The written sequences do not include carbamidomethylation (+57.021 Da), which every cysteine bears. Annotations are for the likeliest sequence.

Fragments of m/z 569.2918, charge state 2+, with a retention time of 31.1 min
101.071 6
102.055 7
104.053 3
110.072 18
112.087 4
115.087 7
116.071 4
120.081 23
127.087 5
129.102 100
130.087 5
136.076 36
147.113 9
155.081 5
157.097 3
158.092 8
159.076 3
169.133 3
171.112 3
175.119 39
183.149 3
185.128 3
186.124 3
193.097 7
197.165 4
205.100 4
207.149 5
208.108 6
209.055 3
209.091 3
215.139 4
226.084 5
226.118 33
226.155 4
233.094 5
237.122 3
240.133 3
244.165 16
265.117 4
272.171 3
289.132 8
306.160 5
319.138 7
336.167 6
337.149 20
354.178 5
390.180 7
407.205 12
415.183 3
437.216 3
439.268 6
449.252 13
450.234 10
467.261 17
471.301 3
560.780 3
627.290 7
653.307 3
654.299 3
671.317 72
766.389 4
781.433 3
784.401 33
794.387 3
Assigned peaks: 101.071 = imm(Q), 104.053 = imm(M), 112.087 = imm(R-NH3), 136.076 = imm(Y), 158.092 = y1-NH3+, 175.119 = y1+, 205.100 = internal-TM-CO, 209.055 = b2-NH3+, 215.139 = internal-LT, 226.084 = b2+, 233.094 = internal-TM, 237.122 = internal-TY-CO, 265.117 = internal-TY, 289.132 = y2-NH3+, 306.160 = y2+, 336.167 = y5++, 337.149 = b3-NH3+, 354.178 = b3+, 390.180 = y3-NH3+, 407.205 = y3+, 439.268 = a4+, 449.252 = b4-H2O+, 450.234 = b4-NH3+, 467.261 = b4+, 560.780 = precursor-NH3++, 653.307 = y5-H2O+, 654.299 = y5-NH3+, 671.317 = y5+, 766.389 = y6-H2O+, 784.401 = y6+
Candidates, best first: {"[Gln->pyro-Glu]-QNKLTYTMR": "99%"}
Monoisotopic mass: 1136.5648 Da | Precursor error: +3.7 ppm | Intensity explained: 53% | Bonds covered: 6 of 8 | Protein match: U5 small nuclear ribonucleoprotein 40 kDa protein (SNRNP40, Q96DI7) | Position in protein: 224-232 | Protein's organism: Homo sapiens | Stretches of unproven order: Q1-N2, T5-Y6

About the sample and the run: The sample material stems from Homo sapiens. Conditions of this sample: material: peripheral blood mononuclear cells; treatment: inflammatory stimulation; extract: nuclear proteins; method: Q Exactive LC-MS/MS. Protease used: trypsin. Fragmentation type: HCD.